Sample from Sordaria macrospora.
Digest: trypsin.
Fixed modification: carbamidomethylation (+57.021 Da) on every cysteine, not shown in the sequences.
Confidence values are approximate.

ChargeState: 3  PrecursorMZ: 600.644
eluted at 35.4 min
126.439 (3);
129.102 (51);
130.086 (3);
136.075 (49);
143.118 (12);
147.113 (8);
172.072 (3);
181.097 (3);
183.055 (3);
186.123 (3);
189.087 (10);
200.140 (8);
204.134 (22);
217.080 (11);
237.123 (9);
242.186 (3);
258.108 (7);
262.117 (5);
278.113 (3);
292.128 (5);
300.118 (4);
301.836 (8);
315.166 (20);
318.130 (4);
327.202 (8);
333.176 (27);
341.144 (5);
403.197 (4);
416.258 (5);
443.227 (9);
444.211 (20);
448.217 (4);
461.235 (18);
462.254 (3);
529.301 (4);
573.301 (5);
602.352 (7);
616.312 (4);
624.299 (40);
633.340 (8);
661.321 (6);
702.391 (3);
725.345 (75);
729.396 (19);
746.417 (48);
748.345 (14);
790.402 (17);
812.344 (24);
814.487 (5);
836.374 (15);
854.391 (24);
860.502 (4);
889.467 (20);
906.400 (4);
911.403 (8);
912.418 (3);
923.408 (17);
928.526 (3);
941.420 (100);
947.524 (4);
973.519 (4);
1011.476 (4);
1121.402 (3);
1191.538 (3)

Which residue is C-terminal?
Lysine, written K.

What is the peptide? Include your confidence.
  IKGLYNGLSETYQEGK: 99%

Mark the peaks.
147.113 (y1), 204.134 (y2), 333.176 (y3), 461.235 (y4), 624.299 (y5), 725.345 (y6), 854.391 (y7), 941.420 (y8), 242.186 (b2), 746.417 (b7), 129.102 (y1-H2O), 130.086 (y1-NH3), 186.123 (y2-H2O), 315.166 (y3-H2O), 443.227 (y4-H2O), 444.211 (y4-NH3), 836.374 (y7-H2O), 923.408 (y8-H2O), 729.396 (b7-NH3), 928.526 (b9-H2O), 172.072 (int(NG)), 189.087 (int(SE-CO)), 217.080 (int(SE)), 258.108 (int(QE)), 278.113 (int(YN)), 292.128 (int(YQ)), 300.118 (int(SET-H2O)), 318.130 (int(SET)), 448.217 (int(GLYN)), 136.075 (immonium Y)

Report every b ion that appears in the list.
b2 and b7.

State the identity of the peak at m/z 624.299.
The signal at m/z 624.299 corresponds to y5, namely the last 5 residues (YQEGK), charge 1+.